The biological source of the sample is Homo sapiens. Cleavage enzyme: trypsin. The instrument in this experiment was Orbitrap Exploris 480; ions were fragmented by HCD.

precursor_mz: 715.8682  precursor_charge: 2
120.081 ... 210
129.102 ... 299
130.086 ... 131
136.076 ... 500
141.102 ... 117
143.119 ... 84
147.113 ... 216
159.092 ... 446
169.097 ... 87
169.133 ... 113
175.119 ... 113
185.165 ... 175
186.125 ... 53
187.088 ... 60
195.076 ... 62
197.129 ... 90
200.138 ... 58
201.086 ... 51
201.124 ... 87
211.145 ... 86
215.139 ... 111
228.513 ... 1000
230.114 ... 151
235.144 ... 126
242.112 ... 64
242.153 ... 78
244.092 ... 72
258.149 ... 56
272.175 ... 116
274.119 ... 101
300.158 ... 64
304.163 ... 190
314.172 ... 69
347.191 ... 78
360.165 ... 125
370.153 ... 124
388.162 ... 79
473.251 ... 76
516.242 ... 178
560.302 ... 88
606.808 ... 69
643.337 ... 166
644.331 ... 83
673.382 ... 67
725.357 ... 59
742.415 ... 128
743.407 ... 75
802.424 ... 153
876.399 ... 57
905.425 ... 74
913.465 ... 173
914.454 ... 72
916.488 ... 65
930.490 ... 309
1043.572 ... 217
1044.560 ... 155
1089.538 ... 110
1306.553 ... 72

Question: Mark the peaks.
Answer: 147.113: y1 | 347.191: y3 | 560.302: y5 | 673.382: y6 | 802.424: y7 | 930.490: y8 | 1043.572: y9 | 388.162: b4 | 129.102: y1-H2O | 130.086: y1-NH3 | 258.149: y2-H2O | 913.465: y8-NH3 | 606.808: y10-NH3^2+ | 370.153: b4-H2O | 360.165: a4 | 159.092: Imm-W

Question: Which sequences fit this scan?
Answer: GGSWIQEINVAEK
Confidence: high, 99%
Alternative assignments: n/a